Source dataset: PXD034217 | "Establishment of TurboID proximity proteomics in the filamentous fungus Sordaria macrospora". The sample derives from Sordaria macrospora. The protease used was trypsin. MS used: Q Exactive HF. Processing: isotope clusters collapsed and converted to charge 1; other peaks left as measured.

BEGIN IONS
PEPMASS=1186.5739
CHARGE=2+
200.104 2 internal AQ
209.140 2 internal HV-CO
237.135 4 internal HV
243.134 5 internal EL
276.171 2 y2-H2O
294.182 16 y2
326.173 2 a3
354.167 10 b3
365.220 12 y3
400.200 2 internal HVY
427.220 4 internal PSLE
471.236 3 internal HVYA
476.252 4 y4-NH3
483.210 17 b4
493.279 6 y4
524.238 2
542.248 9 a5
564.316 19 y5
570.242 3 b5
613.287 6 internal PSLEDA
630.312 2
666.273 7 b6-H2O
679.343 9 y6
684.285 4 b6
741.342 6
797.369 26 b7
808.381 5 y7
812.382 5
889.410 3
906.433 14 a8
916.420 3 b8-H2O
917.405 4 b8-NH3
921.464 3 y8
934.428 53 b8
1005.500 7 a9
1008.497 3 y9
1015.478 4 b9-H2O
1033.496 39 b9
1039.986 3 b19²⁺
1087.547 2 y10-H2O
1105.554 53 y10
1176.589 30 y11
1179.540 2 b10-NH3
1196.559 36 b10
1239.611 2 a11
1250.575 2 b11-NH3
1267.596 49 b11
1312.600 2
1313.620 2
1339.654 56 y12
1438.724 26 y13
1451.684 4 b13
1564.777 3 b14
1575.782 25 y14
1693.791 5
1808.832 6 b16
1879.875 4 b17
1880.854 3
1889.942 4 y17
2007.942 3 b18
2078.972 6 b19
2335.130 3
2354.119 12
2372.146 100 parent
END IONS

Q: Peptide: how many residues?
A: Length: 21 residues.

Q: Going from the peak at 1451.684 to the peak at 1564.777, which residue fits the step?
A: It works out to 113.093, which fits leucine or isoleucine (L/I) (residue mass 113.084).

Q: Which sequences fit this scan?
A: (pyro)-QELESNLHVYAPSLEDAQAFK (confidence 99%)

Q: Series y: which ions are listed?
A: y2, y3, y4, y5, y6, y7, y8, y9, y10, y11, y12, y13, y14 and y17.

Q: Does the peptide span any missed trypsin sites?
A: No missed cleavages.

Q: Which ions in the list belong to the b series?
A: b3, b4, b5, b6, b7, b8, b9, b10, b11, b13, b14, b16, b17, b18 and b19.